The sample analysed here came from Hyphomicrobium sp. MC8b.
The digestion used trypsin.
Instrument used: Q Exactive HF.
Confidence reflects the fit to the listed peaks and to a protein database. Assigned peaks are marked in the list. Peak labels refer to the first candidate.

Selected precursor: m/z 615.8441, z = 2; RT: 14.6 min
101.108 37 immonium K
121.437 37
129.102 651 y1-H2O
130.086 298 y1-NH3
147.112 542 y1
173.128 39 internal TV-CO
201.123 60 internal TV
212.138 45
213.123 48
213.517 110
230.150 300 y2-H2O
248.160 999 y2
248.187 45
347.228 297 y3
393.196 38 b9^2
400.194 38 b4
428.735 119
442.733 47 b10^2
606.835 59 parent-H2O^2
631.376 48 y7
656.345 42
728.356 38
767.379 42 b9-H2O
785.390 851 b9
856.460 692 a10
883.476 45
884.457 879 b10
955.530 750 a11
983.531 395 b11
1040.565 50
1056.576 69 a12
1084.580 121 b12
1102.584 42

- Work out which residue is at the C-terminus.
  Lysine, written K.

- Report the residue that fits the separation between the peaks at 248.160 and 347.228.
  Gap of 99.068 observed, consistent with residue mass 99.068 for valine (V).

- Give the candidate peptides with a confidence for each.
  1. EGGRTVGAGVVTK - 0.99

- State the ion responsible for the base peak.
  m/z 248.160 is identified as y2, representing the last 2 residues (TK), charge 1+.

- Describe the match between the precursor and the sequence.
  The mass error is +0.7 ppm, as the calculated m/z is 615.8437.

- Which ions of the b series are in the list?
  b4, b9, b10, b11 and b12.

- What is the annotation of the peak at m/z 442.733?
  The signal at m/z 442.733 is annotated b10^2: the first 10 residues (EGGRTVGAGV), charge 2+.